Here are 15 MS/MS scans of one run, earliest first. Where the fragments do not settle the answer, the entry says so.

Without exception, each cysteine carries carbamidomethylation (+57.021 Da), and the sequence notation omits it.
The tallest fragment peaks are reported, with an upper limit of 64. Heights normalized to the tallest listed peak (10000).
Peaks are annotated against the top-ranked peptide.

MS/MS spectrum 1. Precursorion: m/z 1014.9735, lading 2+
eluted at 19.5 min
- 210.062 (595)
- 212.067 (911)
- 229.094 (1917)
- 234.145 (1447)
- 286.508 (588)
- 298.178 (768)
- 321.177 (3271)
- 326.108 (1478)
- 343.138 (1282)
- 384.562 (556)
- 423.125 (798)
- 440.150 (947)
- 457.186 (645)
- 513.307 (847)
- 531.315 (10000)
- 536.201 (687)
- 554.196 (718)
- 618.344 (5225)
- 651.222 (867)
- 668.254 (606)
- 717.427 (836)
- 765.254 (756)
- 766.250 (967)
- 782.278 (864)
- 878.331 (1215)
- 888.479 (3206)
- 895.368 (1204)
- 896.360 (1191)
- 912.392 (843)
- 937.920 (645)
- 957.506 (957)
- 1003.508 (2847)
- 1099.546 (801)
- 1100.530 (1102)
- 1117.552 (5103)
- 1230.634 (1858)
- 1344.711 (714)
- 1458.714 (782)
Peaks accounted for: y2 +SK = 234.15, y3 +S = 321.18, y5 +PL = 531.32, y6 +S = 618.34, y9 +GNV = 888.48, y10 +N[Deamidated] = 1003.51, y11 +N = 1117.55, y12 +I = 1230.63, y14 +NN = 1458.71, b2 +NN = 229.09, b3 +N = 343.14, b4 +N = 457.19, b8 = 912.39, y5-H2O = 513.31, y11-H2O = 1099.55, y11-NH3 = 1100.53, b2-NH3 = 212.07, b3-NH3 = 326.11, b4-NH3 = 440.15, b5-NH3 = 554.20, b7-NH3 = 782.28, b8-NH3 = 895.37, internal-SPL = 298.18
Potential peptides:
1. NNNNNNNINN[Deamidated]GNVSPLSSK | firm, 98%
Modified residues: deamidation on N10; Bonds covered: 12 of 18; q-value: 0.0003

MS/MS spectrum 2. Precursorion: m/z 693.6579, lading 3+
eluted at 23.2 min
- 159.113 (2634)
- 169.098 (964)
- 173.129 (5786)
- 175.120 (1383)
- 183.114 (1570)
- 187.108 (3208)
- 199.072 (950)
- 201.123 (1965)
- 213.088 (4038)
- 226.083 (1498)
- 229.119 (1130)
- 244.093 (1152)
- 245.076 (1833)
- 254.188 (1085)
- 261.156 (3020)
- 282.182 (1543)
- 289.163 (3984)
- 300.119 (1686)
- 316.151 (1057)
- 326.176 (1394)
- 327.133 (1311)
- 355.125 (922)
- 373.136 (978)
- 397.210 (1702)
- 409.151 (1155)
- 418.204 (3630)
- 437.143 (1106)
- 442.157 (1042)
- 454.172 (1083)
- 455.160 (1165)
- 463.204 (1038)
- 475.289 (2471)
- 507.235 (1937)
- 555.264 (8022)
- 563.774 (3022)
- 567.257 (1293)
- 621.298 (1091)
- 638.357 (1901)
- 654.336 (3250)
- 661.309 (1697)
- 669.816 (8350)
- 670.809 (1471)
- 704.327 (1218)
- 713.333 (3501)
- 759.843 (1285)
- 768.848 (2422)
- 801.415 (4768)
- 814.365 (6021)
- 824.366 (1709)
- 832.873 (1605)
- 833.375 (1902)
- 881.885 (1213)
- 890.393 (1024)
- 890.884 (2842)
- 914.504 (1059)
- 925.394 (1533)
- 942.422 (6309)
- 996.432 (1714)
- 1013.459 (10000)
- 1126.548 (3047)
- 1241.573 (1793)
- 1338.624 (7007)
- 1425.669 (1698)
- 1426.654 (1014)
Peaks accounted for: y1 +R = 175.12, y2 +N = 289.16, y3 +E = 418.20, y4 +H = 555.26, y5 +V = 654.34, y6 +C = 814.37, y7 +Q = 942.42, y8 +A = 1013.46, y8 2+ = 507.24, y9 +I = 1126.55, y9 2+ = 563.77, y10 +D = 1241.57, y11 +P = 1338.62, y11 2+ = 669.82, y12 +S = 1425.67, y12 2+ = 713.33, y14 2+ +E[Dehydrated]Q = 832.87, y15 2+ +D = 890.39, b2 +VS = 187.11, y7-NH3 = 925.39, y7-NH3 2+ = 463.20, y8-NH3 = 996.43, y11-NH3 2+ = 661.31, y12-H2O 2+ = 704.33, y13-NH3 2+ = 768.85, y14-NH3 2+ = 824.37, y15-NH3 2+ = 881.89, b2-H2O = 169.10, b3-H2O = 282.18, b4-H2O = 397.21, a2 = 159.11, internal-SI-CO = 173.13, internal-SI-H2O = 183.11, internal-SI = 201.12, internal-PD = 213.09, internal-EN-H2O = 226.08, internal-ID = 229.12, internal-EN = 244.09, internal-SPD = 300.12, internal-SID = 316.15, internal-E[Dehydrated]QS = 327.13, internal-DE[Dehydrated]Q = 355.13, internal-DE[Dehydrated]QS = 442.16, y14 2+ iso1 = 833.38
Potential peptides:
1. VSIDE[Dehydrated]QSPDIAQCVHENR | tentative, 40%
2. VSID[Dehydrated]EQSPDIAQCVHENR | speculative, 35%
3. VSIDEQS[Dehydrated]PDIAQCVHENR | speculative, 10%
The peaks do not settle the modification site.

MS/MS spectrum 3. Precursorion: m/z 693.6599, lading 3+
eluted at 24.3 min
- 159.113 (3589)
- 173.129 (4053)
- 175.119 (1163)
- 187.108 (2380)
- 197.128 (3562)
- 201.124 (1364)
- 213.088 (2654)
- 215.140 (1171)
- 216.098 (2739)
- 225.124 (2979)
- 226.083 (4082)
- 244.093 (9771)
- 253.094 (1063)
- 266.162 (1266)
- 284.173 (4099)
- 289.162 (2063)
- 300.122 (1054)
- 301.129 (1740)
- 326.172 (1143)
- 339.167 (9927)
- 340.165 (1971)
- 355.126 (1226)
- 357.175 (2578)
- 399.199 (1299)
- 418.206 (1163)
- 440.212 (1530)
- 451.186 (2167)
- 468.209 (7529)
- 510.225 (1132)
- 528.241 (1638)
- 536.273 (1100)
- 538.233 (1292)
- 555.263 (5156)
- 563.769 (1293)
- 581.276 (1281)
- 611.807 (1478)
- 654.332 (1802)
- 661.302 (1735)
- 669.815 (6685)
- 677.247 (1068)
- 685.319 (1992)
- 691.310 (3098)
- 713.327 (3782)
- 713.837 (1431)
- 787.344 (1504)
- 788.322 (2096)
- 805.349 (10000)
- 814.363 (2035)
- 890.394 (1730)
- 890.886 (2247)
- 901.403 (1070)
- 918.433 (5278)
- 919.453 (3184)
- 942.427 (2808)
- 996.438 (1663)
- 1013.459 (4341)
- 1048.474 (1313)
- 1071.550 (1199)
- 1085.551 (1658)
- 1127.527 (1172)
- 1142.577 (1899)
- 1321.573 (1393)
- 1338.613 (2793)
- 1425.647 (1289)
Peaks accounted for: y1 +R = 175.12, y2 +N = 289.16, y3 +E = 418.21, y4 +H = 555.26, y5 +V = 654.33, y6 +C = 814.36, y7 +Q = 942.43, y8 +A = 1013.46, y9 2+ +I = 563.77, y11 +PD = 1338.61, y11 2+ = 669.82, y12 2+ +S = 713.33, y15 2+ +D[Dehydrated]EQ = 890.39, b2 +VS = 187.11, b13 = 1425.65, y4-NH3 = 538.23, y8-NH3 = 996.44, y11-NH3 2+ = 661.30, a2 = 159.11, internal-SPD = 300.12, internal-PDI = 326.17, internal-D[Dehydrated]EQ = 355.13, internal-ID[Dehydrated]EQ = 468.21
Potential peptides:
1. VSID[Dehydrated]EQSPDIAQCVHENR | tentative, 60%
2. VSIDE[Dehydrated]QSPDIAQCVHENR | speculative, 30%
The peaks do not settle the modification site.

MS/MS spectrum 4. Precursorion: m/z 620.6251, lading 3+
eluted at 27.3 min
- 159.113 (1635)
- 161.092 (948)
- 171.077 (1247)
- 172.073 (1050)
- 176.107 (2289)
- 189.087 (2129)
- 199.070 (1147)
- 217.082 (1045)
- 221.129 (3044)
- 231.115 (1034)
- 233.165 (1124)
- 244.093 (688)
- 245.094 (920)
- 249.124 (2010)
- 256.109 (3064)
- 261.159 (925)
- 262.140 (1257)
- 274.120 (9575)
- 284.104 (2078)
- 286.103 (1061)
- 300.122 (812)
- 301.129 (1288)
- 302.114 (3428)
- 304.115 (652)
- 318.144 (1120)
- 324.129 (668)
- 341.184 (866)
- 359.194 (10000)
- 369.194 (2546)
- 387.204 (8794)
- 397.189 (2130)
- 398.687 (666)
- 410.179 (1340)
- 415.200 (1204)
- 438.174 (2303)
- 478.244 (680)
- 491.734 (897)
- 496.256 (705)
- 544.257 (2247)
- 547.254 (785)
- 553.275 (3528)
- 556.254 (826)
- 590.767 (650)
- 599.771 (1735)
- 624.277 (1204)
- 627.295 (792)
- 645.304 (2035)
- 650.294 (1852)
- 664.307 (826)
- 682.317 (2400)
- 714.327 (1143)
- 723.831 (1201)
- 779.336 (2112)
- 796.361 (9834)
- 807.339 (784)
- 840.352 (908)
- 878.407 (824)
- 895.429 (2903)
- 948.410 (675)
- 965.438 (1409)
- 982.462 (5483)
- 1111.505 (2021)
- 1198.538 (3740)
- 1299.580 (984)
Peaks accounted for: none
Potential peptides: not identified

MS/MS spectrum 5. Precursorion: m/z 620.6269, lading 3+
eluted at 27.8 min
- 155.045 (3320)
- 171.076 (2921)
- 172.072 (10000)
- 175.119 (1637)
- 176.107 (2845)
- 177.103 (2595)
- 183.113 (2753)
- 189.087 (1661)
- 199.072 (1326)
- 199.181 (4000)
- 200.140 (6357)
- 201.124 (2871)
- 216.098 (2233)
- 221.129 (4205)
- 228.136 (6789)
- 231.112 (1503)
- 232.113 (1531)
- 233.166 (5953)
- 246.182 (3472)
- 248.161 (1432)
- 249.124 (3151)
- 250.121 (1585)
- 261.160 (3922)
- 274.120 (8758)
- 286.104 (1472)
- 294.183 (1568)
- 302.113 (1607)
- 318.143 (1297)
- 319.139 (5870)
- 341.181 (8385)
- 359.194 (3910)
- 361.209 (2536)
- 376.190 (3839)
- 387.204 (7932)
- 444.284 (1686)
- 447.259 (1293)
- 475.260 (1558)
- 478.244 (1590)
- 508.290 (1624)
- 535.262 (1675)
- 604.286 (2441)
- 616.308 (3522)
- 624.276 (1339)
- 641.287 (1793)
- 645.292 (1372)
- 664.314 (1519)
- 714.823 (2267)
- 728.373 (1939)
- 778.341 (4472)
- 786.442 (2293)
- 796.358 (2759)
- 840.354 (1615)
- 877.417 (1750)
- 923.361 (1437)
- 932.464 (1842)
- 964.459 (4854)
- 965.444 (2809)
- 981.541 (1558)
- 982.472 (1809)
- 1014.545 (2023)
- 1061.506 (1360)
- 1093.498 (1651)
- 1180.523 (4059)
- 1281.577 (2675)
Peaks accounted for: none
Potential peptides: unassigned

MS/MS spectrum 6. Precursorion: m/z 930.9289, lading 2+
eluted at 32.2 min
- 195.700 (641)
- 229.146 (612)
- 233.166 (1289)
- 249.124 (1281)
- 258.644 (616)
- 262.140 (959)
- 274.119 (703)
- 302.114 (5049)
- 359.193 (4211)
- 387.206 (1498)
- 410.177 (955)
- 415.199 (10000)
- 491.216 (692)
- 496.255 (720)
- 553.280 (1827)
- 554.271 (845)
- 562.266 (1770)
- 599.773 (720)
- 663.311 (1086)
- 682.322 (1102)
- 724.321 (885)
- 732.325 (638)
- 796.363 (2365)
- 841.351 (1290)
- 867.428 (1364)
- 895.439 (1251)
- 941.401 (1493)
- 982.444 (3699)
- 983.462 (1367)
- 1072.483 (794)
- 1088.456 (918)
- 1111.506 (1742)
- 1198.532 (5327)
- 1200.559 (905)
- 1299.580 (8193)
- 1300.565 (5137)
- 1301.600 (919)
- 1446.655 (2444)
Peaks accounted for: y2 +DK = 262.14, y3 +P = 359.19, y4 +H = 496.26, y5 +G = 553.28, y6 +E = 682.32, y7 +N = 796.36, y8 +V = 895.44, y9 +S = 982.44, y10 +E = 1111.51, y11 +S = 1198.53, y11 2+ = 599.77, y12 +T = 1299.58, y13 +F = 1446.66, b3 +GN[Ammonia-loss]F = 302.11, b4 +L = 415.20, b5 +F = 562.27, b6 +T = 663.31, b7-H2O = 732.33, a3 = 274.12, a4 = 387.21, internal-FT = 249.12
Potential peptides:
1. GN[Ammonia-loss]FLFTSESVNEGHPDK | fair, 70%
2. another sequence or form | speculative, 30%

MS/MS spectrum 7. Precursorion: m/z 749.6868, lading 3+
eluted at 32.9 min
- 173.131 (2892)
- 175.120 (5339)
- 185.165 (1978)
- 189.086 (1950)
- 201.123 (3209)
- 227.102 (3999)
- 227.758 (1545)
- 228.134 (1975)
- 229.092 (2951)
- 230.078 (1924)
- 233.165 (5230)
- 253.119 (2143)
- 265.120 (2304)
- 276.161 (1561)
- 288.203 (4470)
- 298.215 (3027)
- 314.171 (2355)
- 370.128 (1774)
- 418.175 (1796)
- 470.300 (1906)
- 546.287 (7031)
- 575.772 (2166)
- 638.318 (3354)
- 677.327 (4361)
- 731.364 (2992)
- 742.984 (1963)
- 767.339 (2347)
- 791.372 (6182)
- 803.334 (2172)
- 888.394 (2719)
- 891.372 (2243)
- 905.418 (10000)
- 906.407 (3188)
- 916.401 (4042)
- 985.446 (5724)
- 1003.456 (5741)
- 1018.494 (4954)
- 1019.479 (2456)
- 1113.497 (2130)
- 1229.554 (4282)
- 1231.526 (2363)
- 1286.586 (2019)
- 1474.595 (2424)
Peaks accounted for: y1 +R = 175.12, y2 +I = 288.20, y4 +EQ[Deamidated] = 546.29, y5 +M = 677.33, y6 +N = 791.37, y7 +N = 905.42, y8 +L = 1018.49, b7 = 803.33, b8 +L = 916.40, b9 +S = 1003.46, b11 +PE = 1229.55, y7-NH3 = 888.39, b9-H2O = 985.45, a2 = 233.17, internal-LS-CO = 173.13, internal-LS = 201.12, internal-PE = 227.10, internal-LN = 228.13, internal-NN = 229.09
Potential peptides:
1. IFCMHGGLSPELNNMEQ[Deamidated]IR | firm, 98%
Modified residues: deamidation on Q17; Bonds covered: 10 of 18; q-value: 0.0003

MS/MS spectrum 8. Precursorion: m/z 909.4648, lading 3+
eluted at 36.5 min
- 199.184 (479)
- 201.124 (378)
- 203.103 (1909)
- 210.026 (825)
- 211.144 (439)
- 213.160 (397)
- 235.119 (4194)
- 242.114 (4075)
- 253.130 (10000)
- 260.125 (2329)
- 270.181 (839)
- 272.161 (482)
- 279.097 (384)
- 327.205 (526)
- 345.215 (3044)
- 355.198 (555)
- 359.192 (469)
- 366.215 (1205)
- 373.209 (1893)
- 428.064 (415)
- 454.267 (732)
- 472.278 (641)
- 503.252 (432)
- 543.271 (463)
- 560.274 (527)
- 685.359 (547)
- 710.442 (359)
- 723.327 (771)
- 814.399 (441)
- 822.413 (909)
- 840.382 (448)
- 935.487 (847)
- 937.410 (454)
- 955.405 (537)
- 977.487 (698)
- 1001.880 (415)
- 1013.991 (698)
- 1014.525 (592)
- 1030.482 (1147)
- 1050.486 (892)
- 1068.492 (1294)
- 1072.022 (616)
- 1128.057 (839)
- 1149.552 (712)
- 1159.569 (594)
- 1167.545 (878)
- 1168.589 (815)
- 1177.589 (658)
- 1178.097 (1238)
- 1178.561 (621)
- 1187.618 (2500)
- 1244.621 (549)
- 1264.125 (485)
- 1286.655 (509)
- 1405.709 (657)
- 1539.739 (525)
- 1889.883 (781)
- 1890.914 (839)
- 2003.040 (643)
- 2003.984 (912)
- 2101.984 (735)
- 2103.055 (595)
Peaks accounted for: y2 +PH = 253.13, y3 +L = 366.22, y6 +GYV = 685.36, y8 +YE = 977.49, y10 +PI = 1187.62, y19 2+ = 1013.99, y21 2+ +LD = 1128.06, y22 2+ +V = 1177.59, b2 +TT = 203.10, b3 +G = 260.13, b4 +I = 373.21, b5 +V = 472.28, y2-H2O = 235.12, y22-H2O 2+ = 1168.59, b3-H2O = 242.11, b4-H2O = 355.20, b5-H2O = 454.27, a4 = 345.22, internal-TV = 201.12, internal-PI = 211.14, internal-IV = 213.16, internal-GIV = 270.18, internal-TGI = 272.16, internal-PIYE = 503.25, internal-PIYEG = 560.27, y22 2+ iso1 = 1178.10
Potential peptides:
1. TTGIVLDSGDGVSHTVPIYEGYVLPH | good, 90%
Modified residues: none; Bonds covered: 10 of 25; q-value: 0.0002

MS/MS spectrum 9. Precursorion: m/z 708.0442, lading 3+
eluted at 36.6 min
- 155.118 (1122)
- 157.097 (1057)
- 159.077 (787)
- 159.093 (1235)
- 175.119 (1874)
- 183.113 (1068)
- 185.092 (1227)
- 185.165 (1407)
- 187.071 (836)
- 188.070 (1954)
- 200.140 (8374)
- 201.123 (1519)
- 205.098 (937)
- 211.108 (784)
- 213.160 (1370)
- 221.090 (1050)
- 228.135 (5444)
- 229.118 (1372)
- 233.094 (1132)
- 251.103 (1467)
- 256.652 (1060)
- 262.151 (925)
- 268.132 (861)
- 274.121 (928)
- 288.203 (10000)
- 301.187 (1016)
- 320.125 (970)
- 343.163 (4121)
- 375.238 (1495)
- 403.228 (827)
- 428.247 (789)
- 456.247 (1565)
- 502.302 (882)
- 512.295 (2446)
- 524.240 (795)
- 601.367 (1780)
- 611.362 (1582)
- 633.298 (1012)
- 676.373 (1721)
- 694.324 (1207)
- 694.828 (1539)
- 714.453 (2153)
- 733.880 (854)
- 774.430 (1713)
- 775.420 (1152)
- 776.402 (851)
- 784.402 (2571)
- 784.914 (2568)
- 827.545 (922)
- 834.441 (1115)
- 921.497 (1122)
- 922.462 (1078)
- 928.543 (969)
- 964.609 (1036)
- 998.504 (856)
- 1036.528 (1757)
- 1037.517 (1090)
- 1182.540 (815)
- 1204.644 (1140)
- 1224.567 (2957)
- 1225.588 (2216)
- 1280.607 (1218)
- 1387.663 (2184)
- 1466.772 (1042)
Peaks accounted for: y1 +R = 175.12, y2 +L = 288.20, y3 +D = 403.23, y4 +V = 502.30, y5 +V = 601.37, y5 2+ = 301.19, y6 +I = 714.45, y7 +L = 827.55, y8 +H = 964.61, y12 2+ = 676.37, y13 +N[Deamidated] = 1466.77, y13 2+ = 733.88, y14 2+ +T = 784.40, b2 +NL = 228.14, b3 +D = 343.16, b4 +L = 456.25, b2-NH3 = 211.11, a2 = 200.14, internal-GT = 159.08, internal-VT-H2O = 183.11, internal-LV-CO = 185.17, internal-VT = 201.12, internal-LV = 213.16, internal-LD = 229.12
Potential peptides:
1. NLDLVTN[Deamidated]GTDNHLIVVDLR | good, 90%
Modified residues: deamidation on N7; Bonds covered: 14 of 18

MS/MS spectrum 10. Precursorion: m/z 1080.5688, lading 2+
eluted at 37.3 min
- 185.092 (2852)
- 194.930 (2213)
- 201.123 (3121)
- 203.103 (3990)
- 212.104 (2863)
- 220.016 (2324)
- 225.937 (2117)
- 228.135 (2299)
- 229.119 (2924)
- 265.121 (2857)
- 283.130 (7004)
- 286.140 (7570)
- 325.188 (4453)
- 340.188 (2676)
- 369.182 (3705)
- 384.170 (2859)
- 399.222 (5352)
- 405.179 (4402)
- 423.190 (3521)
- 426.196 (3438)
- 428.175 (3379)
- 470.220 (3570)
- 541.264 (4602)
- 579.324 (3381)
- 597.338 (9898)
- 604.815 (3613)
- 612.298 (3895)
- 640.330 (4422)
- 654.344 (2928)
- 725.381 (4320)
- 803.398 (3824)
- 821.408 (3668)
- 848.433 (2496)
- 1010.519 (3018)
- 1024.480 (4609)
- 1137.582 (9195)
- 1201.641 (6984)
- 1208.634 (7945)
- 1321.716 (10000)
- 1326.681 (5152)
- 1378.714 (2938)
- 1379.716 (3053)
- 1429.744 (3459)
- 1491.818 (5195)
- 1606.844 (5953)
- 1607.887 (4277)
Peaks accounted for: y2 +TY = 283.13, y3 +T = 384.17, b6 = 597.34, b11 = 1137.58, b12 +A = 1208.63, b12 2+ = 604.82, b13 +I = 1321.72, b14 +G = 1378.71, b15 +I = 1491.82, b16 +D = 1606.84, y2-H2O = 265.12, y4-H2O = 423.19, y8-H2O = 821.41, b6-H2O = 579.32, internal-GID = 286.14, internal-PNL = 325.19, internal-LPE = 340.19, internal-IGID = 399.22, internal-PESN = 428.18, internal-PESNI = 541.26, internal-PESNIA = 612.30, b14 iso1 = 1379.72
Potential peptides:
1. GSKPNLPESNIAIGIDLGTTY | good, 90%
Modified residues: none; Bonds covered: 9 of 20; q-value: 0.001

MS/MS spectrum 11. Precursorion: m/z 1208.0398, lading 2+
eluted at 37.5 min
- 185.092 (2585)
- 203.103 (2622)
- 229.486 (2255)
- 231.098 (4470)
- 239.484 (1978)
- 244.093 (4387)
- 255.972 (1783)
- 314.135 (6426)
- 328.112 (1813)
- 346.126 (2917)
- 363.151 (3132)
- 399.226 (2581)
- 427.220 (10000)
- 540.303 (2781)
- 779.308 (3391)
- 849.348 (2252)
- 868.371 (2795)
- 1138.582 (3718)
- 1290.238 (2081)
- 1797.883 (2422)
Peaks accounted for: y3 +TEN = 363.15, y7 = 779.31, b2 +SP = 185.09, b3 +E = 314.14, b4 +L = 427.22, b5 +I = 540.30, b12 = 1138.58, y2-H2O = 244.09, y3-NH3 = 346.13, a4 = 399.23, internal-ET-CO = 203.10, internal-ET = 231.10
Potential peptides:
1. SPELIGAGDQGIMFGYATDETEN | good, 90%
Modified residues: none; Bonds covered: 7 of 22; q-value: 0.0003

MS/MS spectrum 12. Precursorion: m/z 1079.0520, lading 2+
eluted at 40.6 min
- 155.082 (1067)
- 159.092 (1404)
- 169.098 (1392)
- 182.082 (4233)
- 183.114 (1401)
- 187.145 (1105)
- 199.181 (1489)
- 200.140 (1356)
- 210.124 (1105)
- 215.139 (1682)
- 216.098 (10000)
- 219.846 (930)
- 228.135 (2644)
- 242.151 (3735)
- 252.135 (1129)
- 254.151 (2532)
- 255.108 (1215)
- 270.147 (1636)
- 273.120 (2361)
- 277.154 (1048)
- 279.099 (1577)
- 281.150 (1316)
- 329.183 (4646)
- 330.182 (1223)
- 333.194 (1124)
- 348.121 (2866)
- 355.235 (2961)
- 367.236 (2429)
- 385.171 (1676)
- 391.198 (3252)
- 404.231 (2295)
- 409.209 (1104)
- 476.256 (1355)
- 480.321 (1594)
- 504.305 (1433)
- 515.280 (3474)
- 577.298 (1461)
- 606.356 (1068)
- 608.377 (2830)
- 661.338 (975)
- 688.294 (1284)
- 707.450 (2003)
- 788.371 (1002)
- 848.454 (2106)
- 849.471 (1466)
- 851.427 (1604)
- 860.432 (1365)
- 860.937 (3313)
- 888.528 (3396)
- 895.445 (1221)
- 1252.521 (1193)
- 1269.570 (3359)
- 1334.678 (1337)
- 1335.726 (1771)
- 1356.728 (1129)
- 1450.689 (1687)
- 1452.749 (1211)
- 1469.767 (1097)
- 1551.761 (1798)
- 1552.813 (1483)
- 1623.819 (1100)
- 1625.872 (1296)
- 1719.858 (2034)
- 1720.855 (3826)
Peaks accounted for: y1 +Y = 182.08, y2 +V = 281.15, y3 +Q = 409.21, y8 = 888.53, b2 +SQ = 216.10, b3 +I = 329.18, b4 +F = 476.26, b5 +T = 577.30, b11 = 1269.57, y3-H2O = 391.20, internal-PGV = 254.15, internal-LIQ = 355.24, internal-PGVL = 367.24, internal-PGVLI = 480.32, internal-PGVLIQ = 608.38
Potential peptides:
1. SQIFTTYADNQPGVLIQVY | good, 90%
Modified residues: none; Bonds covered: 8 of 18; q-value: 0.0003

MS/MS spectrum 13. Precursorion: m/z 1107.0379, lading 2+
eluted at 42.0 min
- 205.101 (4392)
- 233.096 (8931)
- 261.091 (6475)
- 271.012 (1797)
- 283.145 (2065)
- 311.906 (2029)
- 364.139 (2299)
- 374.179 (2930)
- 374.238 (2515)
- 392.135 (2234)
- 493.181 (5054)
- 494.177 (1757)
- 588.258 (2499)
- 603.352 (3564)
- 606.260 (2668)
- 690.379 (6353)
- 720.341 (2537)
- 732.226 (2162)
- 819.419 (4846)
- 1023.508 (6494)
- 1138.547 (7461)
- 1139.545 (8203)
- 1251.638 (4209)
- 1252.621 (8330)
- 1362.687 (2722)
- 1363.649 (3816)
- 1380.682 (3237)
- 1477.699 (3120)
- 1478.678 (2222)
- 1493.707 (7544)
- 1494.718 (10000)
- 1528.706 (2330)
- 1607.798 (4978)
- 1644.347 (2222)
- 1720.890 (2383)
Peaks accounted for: y3 +NIK = 374.24, y5 +TQ = 603.35, y6 +S = 690.38, y7 +E = 819.42, y9 +GF = 1023.51, y10 +D = 1138.55, y11 +L = 1251.64, y12 +Q[Deamidated] = 1380.68, y13 +N = 1494.72, y14 +L = 1607.80, y15 +L = 1720.89, b2 +TM = 233.10, b3 +M = 364.14, b4 +E = 493.18, b5 +L = 606.26, y12-NH3 = 1363.65, y13-NH3 = 1477.70, b5-H2O = 588.26, a2 = 205.10, internal-ME = 261.09, internal-MEL = 374.18, internal-MME = 392.14, y10 iso1 = 1139.55
Potential peptides:
1. TMMELLNQ[Deamidated]LDGFESTQNIK | tentative, 55%
2. TMMELLN[Deamidated]QLDGFESTQNIK | speculative, 30%
3. another sequence or form | speculative, 15%
The peaks do not settle the modification site.

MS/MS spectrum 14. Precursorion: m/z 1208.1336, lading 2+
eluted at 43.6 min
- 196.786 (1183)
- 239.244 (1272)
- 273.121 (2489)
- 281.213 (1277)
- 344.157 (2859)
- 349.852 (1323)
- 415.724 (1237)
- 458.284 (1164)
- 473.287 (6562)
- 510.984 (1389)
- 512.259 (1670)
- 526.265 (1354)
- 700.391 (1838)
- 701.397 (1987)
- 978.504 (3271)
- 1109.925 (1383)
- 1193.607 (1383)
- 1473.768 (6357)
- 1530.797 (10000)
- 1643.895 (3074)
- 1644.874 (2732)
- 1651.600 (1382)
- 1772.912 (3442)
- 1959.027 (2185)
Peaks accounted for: y4 = 473.29, y8 = 978.50, y13 = 1473.77, y14 +G = 1530.80, y15 +L = 1643.90, y16 +E = 1772.91, y18 +SV = 1959.03, b3 +TGN = 273.12, b4 +A = 344.16, b6-H2O = 526.27
Potential peptides:
1. TGNALSVELGPGILDNIYDGIQR | good, 90%
Modified residues: none; Bonds covered: 9 of 22; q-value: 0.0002

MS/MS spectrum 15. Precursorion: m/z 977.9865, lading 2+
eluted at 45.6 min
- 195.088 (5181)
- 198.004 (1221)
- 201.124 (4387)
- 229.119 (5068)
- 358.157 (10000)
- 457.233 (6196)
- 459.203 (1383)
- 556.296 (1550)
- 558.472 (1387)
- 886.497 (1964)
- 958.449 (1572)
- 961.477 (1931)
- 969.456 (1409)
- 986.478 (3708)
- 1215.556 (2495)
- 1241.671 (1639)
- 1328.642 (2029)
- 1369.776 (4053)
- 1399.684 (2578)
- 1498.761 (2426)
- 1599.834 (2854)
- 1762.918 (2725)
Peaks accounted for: y8 = 986.48, y10 +ND = 1215.56, y11 +I = 1328.64, y12 +A = 1399.68, y13 +V = 1498.76, b2 +DI = 229.12, b3 +E = 358.16, b4 +V = 457.23, b5 +V = 556.30, a2 = 201.12, precursor-NH3 2+ = 969.46
Potential peptides:
1. DIEVVAINDPFMDLNHL | good, 90%
Modified residues: none; Bonds covered: 7 of 16; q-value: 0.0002

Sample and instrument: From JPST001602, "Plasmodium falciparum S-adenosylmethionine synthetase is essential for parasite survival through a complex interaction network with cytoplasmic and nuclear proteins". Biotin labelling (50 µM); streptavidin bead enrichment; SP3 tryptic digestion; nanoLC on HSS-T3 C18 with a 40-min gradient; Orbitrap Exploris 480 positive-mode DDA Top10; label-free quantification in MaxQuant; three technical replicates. The peptides result from digestion with trypsin. Fragmentation | HCD.